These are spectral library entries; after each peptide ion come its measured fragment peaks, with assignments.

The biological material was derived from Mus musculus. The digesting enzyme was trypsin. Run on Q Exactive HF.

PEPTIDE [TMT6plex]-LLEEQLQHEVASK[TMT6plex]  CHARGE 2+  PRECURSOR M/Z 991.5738
(100.097,15)
(101.072,28) immonium Q
(102.056,15) immonium E
(110.072,192) immonium H
(156.123,14)
(158.137,29)
(159.133,22)
(173.150,46)
(175.119,22)
(175.157,28)
(176.160,79)
(186.153,35)
(188.160,78)
(221.104,24)
(229.167,25)
(230.171,1000) cleaved tag
(239.114,16) internal-HE-CO
(240.098,15) internal-EQ-H2O
(243.134,23) internal-LE
(248.115,19)
(249.099,47) internal-HE-H2O
(258.109,26) internal-EQ
(266.126,16) internal-QH
(267.109,90) internal-HE
(313.244,16)
(315.260,196) a1+
(343.255,432) b1+
(344.214,25)
(345.198,14)
(348.166,28) internal-HEV-H2O
(366.178,30) internal-HEV
(369.140,25) internal-EEQ-H2O
(376.276,221) y1+
(378.140,26)
(387.151,21) internal-EEQ
(395.168,25) internal-QHE
(400.277,24)
(428.344,46) a2+
(437.215,21) internal-HEVA
(445.298,16) y2-H2O+
(456.339,207) b2+
(457.299,20)
(463.309,243) y2+
(473.330,35)
(477.211,17)
(500.236,24) internal-LEEQ
(508.253,16) internal-LQHE
(534.346,299) y3+
(557.388,71) a3+
(585.382,279) b3+
(587.381,18)
(590.409,16)
(610.847,22) b8++
(612.391,18)
(619.287,17)
(633.415,238) y4+
(636.311,18)
(661.371,14)
(675.366,31) b9++
(675.869,32) b9++ iso1
(686.431,91) a4+
(713.436,15)
(714.425,281) b4+
(731.451,102)
(741.386,17)
(742.388,17)
(744.453,33) y5-H2O+
(755.412,25)
(762.458,165) y5+
(765.354,27)
(814.488,110) a5+
(842.484,408) b5+
(881.507,15) y6-H2O+
(899.517,228) y6+
(927.573,56) a6+
(955.569,184) b6+
(972.594,76)
(983.066,29) p-NH3++
(1007.481,19)
(1009.570,29) y7-H2O+
(1010.553,55) y7-NH3+
(1027.578,49) y7+
(1055.631,38) a7+
(1083.627,254) b7+
(1140.660,54) y8+
(1176.691,16)
(1192.688,24) a8+
(1220.690,68) b8+
(1268.712,14) y9+
(1321.720,26)
(1349.727,79) b9+
(1393.678,36)
(1397.754,20) y10+
(1448.797,33) b10+
(1520.829,19)
(1526.792,27) y11+
(1639.881,15) y12+
(1640.877,16) y12+ iso1
(1807.959,24)
(1825.004,53)
How sure: 99%